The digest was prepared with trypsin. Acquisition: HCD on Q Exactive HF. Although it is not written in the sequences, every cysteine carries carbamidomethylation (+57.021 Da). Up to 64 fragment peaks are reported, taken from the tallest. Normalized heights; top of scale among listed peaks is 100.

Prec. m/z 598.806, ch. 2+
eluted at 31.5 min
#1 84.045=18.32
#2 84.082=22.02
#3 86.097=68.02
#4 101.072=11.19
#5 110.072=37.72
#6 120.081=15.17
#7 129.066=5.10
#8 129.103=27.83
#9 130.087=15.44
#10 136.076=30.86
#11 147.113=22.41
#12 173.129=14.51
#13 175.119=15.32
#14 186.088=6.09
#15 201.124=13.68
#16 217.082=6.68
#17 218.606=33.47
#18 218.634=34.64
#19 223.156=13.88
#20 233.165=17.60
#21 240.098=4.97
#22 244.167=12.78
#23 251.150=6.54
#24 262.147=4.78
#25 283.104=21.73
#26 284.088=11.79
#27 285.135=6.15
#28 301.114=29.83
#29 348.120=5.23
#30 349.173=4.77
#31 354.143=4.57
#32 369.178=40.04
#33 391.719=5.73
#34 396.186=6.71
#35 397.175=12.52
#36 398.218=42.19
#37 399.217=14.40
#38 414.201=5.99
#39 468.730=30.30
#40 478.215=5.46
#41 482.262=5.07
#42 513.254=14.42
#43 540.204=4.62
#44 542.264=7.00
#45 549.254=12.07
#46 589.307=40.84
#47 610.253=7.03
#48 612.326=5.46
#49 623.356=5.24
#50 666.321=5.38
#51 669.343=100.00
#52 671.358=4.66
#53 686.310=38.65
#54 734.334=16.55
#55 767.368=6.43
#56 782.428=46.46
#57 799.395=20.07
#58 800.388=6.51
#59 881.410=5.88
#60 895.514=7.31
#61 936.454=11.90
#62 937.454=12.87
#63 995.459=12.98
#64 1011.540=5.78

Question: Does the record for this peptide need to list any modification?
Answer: No modification to report.

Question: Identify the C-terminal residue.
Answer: Lysine, i.e. K.

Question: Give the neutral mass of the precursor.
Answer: The calculation (m/z − 1.00728) × 2 returns 1195.597 Da.

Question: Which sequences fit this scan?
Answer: IFHIHAESDK - high

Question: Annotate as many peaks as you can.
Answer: 84.05 is imm. E-H2O, 84.08 is imm. K-NH3, 86.10 is imm. L/I, 110.07 is imm. H, 120.08 is imm. F, 129.10 is y1-H2O, 130.09 is y1-NH3, 147.11 is y1, 233.17 is a2, 349.17 is y3, 398.22 is b3, 468.73 is y8++, 478.22 is y4, 542.26 is y9++, 549.25 is y5, 686.31 is y6, 799.40 is y7, 936.45 is y8, 937.45 is y8 iso1

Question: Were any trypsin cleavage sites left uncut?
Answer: Count: 0.

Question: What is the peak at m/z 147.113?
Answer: Assignment for m/z 147.113: y1, i.e. the last residue (K), charge 1+.

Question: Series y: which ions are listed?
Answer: y1, y3, y4, y5, y6, y7, y8 and y9.

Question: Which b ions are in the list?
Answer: b3.